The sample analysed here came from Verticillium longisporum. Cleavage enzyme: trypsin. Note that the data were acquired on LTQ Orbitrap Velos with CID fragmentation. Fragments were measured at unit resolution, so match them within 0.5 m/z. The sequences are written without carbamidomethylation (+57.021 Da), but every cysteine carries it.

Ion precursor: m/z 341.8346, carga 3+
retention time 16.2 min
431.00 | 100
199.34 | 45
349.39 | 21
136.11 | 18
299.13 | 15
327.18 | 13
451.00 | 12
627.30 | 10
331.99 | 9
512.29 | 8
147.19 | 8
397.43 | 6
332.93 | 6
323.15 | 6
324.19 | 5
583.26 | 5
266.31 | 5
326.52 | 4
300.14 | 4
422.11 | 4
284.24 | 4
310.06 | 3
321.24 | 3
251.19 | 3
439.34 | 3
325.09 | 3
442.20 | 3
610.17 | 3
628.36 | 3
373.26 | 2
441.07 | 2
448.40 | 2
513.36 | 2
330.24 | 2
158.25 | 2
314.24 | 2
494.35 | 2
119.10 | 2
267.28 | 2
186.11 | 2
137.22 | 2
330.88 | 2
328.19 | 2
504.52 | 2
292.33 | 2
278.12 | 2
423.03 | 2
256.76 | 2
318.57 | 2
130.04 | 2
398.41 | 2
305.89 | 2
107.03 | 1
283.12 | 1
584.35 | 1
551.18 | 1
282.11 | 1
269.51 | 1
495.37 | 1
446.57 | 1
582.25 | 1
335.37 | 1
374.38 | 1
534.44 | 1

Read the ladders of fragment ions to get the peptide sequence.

For the precursor at m/z 341.8346 in charge state 3+, the neutral mass is 1022.482 Da.

Stepping through the y ions from the C-terminus, beginning from water plus a proton (19.018):
y1 147.19: +128.17 = K/Q
y2 284.24: +137.05 = H
y3 397.43: +113.19 = L/I
Spacing between the final y ion and MH+: 626.06 = residues not identified by this step

Starting from a proton (1.007), the b series reads from the N-terminus:
b2 327.18: +326.17 = a mass that would fit Y + Y
b? 627.30: +300.12 = possibly H + Y, or N + W
Last b ion to whole peptide (MH+, less water): 378.18 = residues not identified by this step

Reading, N- to C-terminus: (326.17 Da)(300.12 Da)LH(K/Q) (unresolved stretches are given as masses). L = Leu or Ile.

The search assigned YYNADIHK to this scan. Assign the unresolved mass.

YY weighs 326.127, for the gap of 326.17.
NAD weighs 300.107, for the gap of 300.12.
Total: 1022.482 Da calculated, 1022.482 Da from the precursor.

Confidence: 99%
Labelled peaks:
* 431.00 = y7++
* 199.34 = y3++
* 349.39 = y6++
* 136.11 = Y immonium
* 299.13 = a2
* 327.18 = b2
* 627.30 = b5
* 512.29 = y4 or b4
* 147.19 = y1
* 397.43 = y3
* 284.24 = y2
* 439.34 = b7++
* 628.36 = b5 isotope
* 314.24 = b5++
* 398.41 = y3 isotope